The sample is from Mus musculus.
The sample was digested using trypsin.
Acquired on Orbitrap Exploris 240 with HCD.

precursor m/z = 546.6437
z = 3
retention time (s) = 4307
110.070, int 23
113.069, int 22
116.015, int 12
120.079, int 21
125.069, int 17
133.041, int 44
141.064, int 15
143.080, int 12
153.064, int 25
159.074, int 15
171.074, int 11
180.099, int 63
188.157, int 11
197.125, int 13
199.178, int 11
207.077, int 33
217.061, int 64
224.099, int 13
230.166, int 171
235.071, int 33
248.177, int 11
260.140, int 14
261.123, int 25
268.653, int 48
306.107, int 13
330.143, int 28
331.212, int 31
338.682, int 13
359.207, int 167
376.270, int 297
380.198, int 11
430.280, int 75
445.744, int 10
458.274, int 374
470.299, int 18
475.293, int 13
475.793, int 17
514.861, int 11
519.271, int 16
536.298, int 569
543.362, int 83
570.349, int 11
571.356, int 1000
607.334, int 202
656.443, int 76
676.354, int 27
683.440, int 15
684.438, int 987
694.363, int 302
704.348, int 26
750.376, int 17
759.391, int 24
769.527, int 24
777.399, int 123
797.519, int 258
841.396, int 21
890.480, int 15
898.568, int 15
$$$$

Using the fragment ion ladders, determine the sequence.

Charge 3+ and m/z 546.6437 put the neutral mass of the precursor at 1636.909 Da.

From the C-terminus, the y series, with water plus one proton (19.018) as its origin:
y1 376.270: +357.252 = K(+229.16)
y2 536.298: +160.028 = C(+57.02)
y3 607.334: +71.036 = A
y4 694.363: +87.029 = S
y5 841.396: +147.033 = M(+15.99)
Spacing between the final y ion and MH+: 796.52 = a gap that this step does not resolve

b series from the N-terminal end, starting value H+ (1.007):
b1 359.207: +358.200 = E with the terminal +229.16
b2 458.274: +99.067 = V
b3 571.356: +113.082 = L/I
b4 684.438: +113.082 = L/I
b5 797.519: +113.081 = L/I

The matching peptide is (+229.16)-EVLLLM(+15.99)SAC(+57.02)K(+229.16); 1636.930 Da is its calculated mass. Note that the steps do not separate L from I.

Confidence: high, 99%
Peak labels: {"133.041": "immonium C(cam)", "141.064": "int. SA-H2O", "159.074": "int. SA", "207.077": "int. M(+15.99)S-CO", "217.061": "int. M(+15.99)S-H2O", "230.166": "tag ion", "235.071": "int. M(+15.99)S", "260.140": "y(2)-NH3^2", "261.123": "int. LM(+15.99)", "268.653": "y(2)^2", "306.107": "int. M(+15.99)SA", "331.212": "a(1)", "338.682": "y(4)-H2O^2", "359.207": "b(1)", "376.270": "y(1)", "430.280": "a(2)", "458.274": "b(2)", "519.271": "y(2)-NH3", "536.298": "y(2)", "543.362": "a(3)", "571.356": "b(3)", "607.334": "y(3)", "656.443": "a(4)", "676.354": "y(4)-H2O", "684.438": "b(4)", "694.363": "y(4)", "769.527": "a(5)", "777.399": "y(5)-CH4SO", "797.519": "b(5)", "841.396": "y(5)", "890.480": "y(6)-CH4SO"}